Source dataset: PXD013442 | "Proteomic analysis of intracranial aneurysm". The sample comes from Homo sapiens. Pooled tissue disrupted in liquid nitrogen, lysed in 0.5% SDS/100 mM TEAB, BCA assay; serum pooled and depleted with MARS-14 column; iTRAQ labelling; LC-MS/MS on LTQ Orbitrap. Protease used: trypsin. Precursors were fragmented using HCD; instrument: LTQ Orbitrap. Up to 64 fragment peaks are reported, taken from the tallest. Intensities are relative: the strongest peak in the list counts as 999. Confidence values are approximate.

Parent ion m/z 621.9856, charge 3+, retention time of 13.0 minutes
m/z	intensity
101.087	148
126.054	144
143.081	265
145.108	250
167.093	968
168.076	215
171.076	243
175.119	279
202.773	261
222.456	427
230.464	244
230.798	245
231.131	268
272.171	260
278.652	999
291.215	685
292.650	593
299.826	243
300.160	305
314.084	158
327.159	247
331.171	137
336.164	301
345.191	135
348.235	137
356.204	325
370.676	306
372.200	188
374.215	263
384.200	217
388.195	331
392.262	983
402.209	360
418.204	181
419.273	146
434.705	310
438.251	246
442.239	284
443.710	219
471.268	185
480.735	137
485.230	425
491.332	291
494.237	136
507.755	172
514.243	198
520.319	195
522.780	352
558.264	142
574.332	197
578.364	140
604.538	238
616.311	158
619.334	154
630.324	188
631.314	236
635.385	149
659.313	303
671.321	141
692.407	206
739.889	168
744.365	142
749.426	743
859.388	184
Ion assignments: 291.215 = y1, 392.262 = y2, 491.332 = y3, 578.364 = y4, 635.385 = y5, 692.407 = y6, 749.426 = y7, 292.650 = b4(2+), 671.321 = b5, 336.164 = b5(2+), 443.710 = b7(2+), 494.237 = b8(2+), 558.264 = b9(2+), 372.200 = b3-H2O, 327.159 = b5-H2O(2+), 370.676 = b6-H2O(2+), 434.705 = b7-H2O(2+), 485.230 = b8-H2O(2+), 616.311 = prec-NH3(3+)
Top hit: [iTRAQ4plex]-ASSH[Carbamidomethyl]SSQTQGGGSVTK[iTRAQ4plex]
Reliability: medium
Could also be: n/a